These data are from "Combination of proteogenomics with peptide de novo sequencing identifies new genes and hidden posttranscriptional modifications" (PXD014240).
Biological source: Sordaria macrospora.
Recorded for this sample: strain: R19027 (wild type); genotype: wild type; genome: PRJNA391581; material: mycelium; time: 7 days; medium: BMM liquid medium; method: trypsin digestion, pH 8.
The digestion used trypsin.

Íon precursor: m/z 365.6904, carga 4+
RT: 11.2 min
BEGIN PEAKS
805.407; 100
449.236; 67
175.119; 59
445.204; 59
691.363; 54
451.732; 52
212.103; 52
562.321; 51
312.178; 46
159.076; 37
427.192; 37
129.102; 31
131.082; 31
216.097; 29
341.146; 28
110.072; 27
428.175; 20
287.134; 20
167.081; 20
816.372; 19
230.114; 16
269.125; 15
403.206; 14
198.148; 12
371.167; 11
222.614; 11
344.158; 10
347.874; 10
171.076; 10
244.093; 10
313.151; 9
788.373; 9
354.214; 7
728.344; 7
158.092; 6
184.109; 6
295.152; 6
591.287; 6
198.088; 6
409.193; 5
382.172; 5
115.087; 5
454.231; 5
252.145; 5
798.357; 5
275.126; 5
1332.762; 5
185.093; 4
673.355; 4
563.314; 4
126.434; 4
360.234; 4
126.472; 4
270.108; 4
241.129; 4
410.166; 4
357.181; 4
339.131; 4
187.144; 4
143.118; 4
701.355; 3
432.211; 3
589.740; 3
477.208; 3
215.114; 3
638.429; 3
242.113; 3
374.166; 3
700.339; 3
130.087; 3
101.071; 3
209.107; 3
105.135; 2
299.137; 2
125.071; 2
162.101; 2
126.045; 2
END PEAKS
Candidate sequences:
  SAANTIPNELHHR, 99%
Modifications: none | Molecular formula: C61H98N22O20 | Matched intensity: 77% | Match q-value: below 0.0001 | Measured neutral mass: 1458.732 Da
Annotated peaks: 110.072 -> imm(H) | 131.082 -> a2 | 158.092 -> y1-NH3 | 159.076 -> b2 | 175.119 -> y1 | 198.088 -> internal NT-H2O | 212.103 -> b3-H2O | 216.097 -> internal NT | 230.114 -> b3 | 244.093 -> internal NE | 269.125 -> internal ANT-H2O | 275.126 -> internal HH | 287.134 -> internal ANT | 295.152 -> y2-NH3 | 312.178 -> y2 | 341.146 -> internal PNE | 344.158 -> b4 | 403.206 -> y6^2 | 427.192 -> b5-H2O | 428.175 -> b5-NH3 | 432.211 -> y3-NH3 | 445.204 -> b5 | 449.236 -> y3 | 451.732 -> y7^2 | 454.231 -> internal IPNE | 562.321 -> y4 | 591.287 -> internal PNELH | 673.355 -> y5-H2O | 691.363 -> y5 | 728.344 -> internal PNELHH | 788.373 -> y6-NH3 | 805.407 -> y6